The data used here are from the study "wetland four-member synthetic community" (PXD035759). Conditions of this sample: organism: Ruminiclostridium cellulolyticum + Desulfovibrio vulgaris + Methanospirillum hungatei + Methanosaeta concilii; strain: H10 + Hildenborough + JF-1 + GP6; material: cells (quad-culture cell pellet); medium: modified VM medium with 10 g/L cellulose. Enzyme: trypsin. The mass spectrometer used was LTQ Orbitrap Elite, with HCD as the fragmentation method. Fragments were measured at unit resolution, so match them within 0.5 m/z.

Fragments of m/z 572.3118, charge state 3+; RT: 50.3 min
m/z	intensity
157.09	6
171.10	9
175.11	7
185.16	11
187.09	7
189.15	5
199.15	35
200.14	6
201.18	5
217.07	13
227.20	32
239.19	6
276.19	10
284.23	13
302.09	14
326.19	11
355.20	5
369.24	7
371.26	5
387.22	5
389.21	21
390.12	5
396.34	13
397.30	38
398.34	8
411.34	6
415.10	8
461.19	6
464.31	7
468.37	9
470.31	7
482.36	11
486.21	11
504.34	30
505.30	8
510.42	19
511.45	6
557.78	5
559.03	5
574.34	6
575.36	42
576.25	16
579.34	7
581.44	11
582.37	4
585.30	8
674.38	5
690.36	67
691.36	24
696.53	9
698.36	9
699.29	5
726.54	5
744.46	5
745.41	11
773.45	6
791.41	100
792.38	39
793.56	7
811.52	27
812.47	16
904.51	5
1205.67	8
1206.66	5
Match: ILVAIADDITDADLTR (99%)
Monoisotopic mass: 1713.9149 Da | Precursor error: -0.8 ppm | Matched intensity: 74% | Bonds covered: 14 of 15 | Species: Ruminiclostridium cellulolyticum | Residues whose order the peaks leave open: none
Peak identities: [(791.41, "y7"), (690.36, "y6"), (575.36, "y5"), (792.38, "y7 M+1"), (397.30, "b4"), (199.15, "a2"), (227.20, "b2"), (504.34, "y4"), (811.52, "b8"), (691.36, "y6 M+1"), (389.21, "y3"), (510.42, "b5 or y9^2"), (576.25, "y5 M+1"), (812.47, "b8 M+1"), (396.34, "y7^2"), (581.44, "b6"), (326.19, "b3"), (486.21, "y4-H2O"), (482.36, "a5"), (276.19, "y2"), (696.53, "b7"), (398.34, "b4 M+1"), (1205.67, "y11"), (505.30, "y4 M+1"), (175.11, "y1"), (773.45, "y7-H2O"), (157.09, "y1-H2O"), (390.12, "y3 M+1"), (904.51, "y8"), (1206.66, "y11 M+1"), (371.26, "y3-H2O"), (582.37, "b6 M+1")]